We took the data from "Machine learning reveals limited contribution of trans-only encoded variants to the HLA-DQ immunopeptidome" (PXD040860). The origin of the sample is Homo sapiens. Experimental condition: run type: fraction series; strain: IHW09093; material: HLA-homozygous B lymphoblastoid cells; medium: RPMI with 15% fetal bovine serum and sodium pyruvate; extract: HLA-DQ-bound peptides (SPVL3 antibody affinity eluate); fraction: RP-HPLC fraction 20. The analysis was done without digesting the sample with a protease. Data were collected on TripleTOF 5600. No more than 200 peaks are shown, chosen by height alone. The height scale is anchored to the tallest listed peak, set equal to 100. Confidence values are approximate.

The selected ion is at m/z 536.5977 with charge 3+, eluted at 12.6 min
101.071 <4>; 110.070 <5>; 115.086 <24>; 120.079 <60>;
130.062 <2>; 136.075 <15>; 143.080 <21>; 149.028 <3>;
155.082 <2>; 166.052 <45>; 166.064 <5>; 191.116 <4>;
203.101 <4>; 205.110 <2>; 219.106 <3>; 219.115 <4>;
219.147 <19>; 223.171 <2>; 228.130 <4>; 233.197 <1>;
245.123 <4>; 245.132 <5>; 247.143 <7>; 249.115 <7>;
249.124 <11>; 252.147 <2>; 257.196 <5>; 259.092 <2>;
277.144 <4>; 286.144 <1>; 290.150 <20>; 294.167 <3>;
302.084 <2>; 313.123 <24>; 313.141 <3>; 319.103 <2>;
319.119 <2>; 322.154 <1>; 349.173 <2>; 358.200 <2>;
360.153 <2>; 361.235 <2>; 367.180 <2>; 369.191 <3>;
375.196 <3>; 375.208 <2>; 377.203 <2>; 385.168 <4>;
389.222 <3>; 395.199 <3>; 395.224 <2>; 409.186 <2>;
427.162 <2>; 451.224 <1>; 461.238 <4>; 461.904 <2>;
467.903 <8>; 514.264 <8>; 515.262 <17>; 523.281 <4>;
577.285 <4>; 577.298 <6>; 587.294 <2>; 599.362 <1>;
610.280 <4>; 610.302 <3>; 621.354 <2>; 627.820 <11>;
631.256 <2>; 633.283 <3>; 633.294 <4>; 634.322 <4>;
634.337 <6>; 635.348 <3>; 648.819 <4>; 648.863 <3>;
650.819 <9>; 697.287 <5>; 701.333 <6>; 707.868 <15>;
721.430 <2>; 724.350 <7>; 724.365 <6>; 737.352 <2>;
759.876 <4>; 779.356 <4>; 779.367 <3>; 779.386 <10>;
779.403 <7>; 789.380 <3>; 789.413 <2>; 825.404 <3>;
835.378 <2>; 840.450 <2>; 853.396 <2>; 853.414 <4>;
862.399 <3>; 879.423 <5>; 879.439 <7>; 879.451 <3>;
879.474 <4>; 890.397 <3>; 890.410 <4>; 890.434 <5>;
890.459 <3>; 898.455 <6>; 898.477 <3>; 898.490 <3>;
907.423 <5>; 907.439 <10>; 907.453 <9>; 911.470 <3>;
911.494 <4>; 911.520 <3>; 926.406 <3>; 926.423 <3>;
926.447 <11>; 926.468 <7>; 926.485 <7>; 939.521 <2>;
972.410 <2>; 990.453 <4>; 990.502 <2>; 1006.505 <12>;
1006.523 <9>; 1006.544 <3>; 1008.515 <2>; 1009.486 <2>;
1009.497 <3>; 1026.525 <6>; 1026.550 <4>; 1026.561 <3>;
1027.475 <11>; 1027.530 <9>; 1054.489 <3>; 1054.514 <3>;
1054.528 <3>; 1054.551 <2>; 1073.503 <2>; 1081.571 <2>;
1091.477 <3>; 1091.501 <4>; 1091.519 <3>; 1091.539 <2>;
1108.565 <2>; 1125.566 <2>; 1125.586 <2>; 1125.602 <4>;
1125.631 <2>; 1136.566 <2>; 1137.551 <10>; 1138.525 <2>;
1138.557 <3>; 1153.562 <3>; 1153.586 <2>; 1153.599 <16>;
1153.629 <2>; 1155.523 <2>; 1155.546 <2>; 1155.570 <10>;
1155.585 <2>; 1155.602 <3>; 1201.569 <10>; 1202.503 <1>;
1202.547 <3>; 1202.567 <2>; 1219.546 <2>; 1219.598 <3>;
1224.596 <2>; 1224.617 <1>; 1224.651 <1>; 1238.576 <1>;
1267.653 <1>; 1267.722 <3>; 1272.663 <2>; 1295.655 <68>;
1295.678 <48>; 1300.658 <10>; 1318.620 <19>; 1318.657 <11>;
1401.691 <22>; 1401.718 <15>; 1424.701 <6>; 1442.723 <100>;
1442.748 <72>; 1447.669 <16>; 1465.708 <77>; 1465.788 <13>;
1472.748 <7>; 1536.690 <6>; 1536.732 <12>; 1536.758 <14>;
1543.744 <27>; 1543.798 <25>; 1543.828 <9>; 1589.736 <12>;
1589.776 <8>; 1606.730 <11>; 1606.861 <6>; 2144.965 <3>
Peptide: AAFVQTHRPTGEFM(+15.99) (99%)
Modified residues: oxidation on M14; Bonds covered: 10 of 13; Organism: Homo sapiens; Neutral mass: 1606.771 Da; Stretches of unproven order: P9-E12
Matched peaks: imm Q (101.071), imm H (110.070), a2 (115.086), imm F (120.079), b2 (143.080), y1 (166.052), int AF-CO (191.116), int AF (219.115), int FV-CO (219.147), int FV (247.143), y2-CH4SO (249.124), b3 (290.150), int HR (294.167), y2 (313.123), int QTH (367.180), b7-H2O++ (369.191), int FVQ (375.208), int PTGE (385.168), b4 (389.222), parent-CH4SO+++ (515.262), int QTHR (523.281), y10++ (610.280), y6-CH4SO (633.294), y11-H2O++ (650.819), y6 (697.287), y12-H2O++ (724.350), y13-H2O++ (759.876), y7-H2O (835.378), y7 (853.396), b8 (911.494), y8-CH4SO (926.447), y8 (990.453), y9-H2O (1073.503), y9 (1091.501), y10-CH4SO (1155.570), y10-H2O (1201.569), y10-NH3 (1202.547), y10-H2O isotope (1202.567), y10 (1219.546), a12 (1267.653), b12 (1295.655), y11 (1318.620), y12-CH4SO (1401.691), b13-H2O (1424.701), b13 (1442.723), y12-H2O (1447.669), y12 (1465.708), y13-CH4SO (1472.748), y13 (1536.732)